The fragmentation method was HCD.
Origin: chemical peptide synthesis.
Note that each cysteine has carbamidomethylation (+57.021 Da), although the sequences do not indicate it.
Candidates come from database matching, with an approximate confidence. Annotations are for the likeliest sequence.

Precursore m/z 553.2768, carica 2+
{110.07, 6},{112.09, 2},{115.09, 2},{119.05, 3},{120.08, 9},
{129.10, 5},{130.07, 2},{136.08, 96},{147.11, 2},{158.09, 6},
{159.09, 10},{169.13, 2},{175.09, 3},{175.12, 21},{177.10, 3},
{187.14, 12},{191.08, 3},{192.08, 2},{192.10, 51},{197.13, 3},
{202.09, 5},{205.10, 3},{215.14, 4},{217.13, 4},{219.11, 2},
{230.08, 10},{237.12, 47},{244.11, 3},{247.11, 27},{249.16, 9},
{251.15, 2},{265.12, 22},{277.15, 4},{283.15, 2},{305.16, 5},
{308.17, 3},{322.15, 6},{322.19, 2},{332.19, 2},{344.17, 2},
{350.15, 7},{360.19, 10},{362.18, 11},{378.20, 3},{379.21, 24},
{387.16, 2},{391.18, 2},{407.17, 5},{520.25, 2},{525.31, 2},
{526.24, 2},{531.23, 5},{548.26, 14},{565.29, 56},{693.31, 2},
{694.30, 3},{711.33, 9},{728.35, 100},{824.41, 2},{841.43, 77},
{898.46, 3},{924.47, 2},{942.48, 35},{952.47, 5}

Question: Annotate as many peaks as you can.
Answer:
y5	728.35
Imm-Y	136.08
y6	841.43
y4	565.29
a2	237.12
y7	942.48
b2-H2O	247.11
y3	379.21
b2	265.12
y1	175.12
y4-NH3	548.26
TI-CO internal	187.14
y3-NH3	362.18
b3-H2O	360.19
Imm-W	159.09
IY-CO internal	249.16
Imm-F	120.08
y5-NH3	711.33
YW internal	350.15
y1-NH3	158.09
YWG internal	407.17
y2-NH3	305.16
IY internal	277.15
TI internal	215.14
WG internal	244.11
b3	378.20
GF-CO internal	177.10
TI-H2O internal	197.13
GF internal	205.10
WGF internal	391.18
y7-H2O	924.47
y6-NH3	824.41
Imm-R-NH3	112.09
y4++	283.15
IYWG internal	520.25
y2	322.19

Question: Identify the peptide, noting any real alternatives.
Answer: {"YTIYWGFR": "confident"}